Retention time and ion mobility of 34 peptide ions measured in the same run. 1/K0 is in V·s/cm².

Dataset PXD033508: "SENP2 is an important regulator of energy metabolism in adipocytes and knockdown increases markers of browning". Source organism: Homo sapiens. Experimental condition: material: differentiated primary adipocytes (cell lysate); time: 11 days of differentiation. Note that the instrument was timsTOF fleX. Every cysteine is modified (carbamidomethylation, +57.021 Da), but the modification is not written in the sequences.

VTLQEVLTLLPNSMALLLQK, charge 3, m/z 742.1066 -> 1/K0 0.990, RT 81.2 min
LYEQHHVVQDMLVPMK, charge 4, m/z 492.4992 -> 1/K0 0.818, RT 28.4 min
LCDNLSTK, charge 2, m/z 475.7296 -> 1/K0 0.794, RT 5.9 min
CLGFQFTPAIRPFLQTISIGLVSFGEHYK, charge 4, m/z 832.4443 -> 1/K0 1.062, RT 80.3 min
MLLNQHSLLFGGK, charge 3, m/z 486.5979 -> 1/K0 0.823, RT 41.9 min
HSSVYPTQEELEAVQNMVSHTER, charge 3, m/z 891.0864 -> 1/K0 1.048, RT 53.1 min
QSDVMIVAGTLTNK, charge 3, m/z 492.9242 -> 1/K0 0.803, RT 39.6 min
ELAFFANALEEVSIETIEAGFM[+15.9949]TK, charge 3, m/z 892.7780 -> 1/K0 1.103, RT 80.9 min
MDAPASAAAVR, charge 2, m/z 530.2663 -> 1/K0 0.834, RT 7.2 min
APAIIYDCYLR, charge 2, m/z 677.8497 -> 1/K0 0.978, RT 42.1 min
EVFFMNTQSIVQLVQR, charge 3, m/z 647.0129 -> 1/K0 0.870, RT 77.0 min
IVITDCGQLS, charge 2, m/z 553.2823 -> 1/K0 0.855, RT 27.5 min
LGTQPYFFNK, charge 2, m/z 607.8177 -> 1/K0 0.893, RT 33.7 min
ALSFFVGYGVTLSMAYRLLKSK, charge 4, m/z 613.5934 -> 1/K0 0.873, RT 79.5 min
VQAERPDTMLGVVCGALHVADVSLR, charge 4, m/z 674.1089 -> 1/K0 0.931, RT 73.8 min
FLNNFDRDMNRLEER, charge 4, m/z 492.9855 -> 1/K0 0.761, RT 33.2 min
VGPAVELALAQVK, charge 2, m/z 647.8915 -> 1/K0 0.952, RT 46.1 min
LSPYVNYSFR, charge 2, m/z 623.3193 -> 1/K0 0.912, RT 34.2 min
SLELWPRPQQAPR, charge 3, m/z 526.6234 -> 1/K0 0.858, RT 32.1 min
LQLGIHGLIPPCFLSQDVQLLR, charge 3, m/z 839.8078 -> 1/K0 0.941, RT 78.4 min
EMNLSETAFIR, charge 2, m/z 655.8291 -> 1/K0 0.919, RT 41.1 min
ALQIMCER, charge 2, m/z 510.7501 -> 1/K0 0.843, RT 19.6 min
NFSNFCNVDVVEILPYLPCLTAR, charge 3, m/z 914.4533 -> 1/K0 0.990, RT 79.9 min
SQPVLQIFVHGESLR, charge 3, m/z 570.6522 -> 1/K0 0.856, RT 48.5 min
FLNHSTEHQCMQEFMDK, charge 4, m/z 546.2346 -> 1/K0 0.793, RT 22.3 min
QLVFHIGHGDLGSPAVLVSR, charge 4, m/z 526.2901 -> 1/K0 0.817, RT 44.8 min
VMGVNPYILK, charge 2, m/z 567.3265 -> 1/K0 0.952, RT 38.2 min
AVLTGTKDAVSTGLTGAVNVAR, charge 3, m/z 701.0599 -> 1/K0 1.004, RT 32.7 min
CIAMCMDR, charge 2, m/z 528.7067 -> 1/K0 0.827, RT 14.4 min
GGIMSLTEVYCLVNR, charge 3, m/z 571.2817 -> 1/K0 0.799, RT 73.7 min
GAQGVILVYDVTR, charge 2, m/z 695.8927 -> 1/K0 1.000, RT 44.4 min
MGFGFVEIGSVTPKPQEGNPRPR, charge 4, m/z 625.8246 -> 1/K0 0.894, RT 43.9 min
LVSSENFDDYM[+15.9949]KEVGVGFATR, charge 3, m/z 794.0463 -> 1/K0 1.031, RT 42.5 min
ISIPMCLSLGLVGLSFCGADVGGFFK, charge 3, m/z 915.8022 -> 1/K0 1.145, RT 80.7 min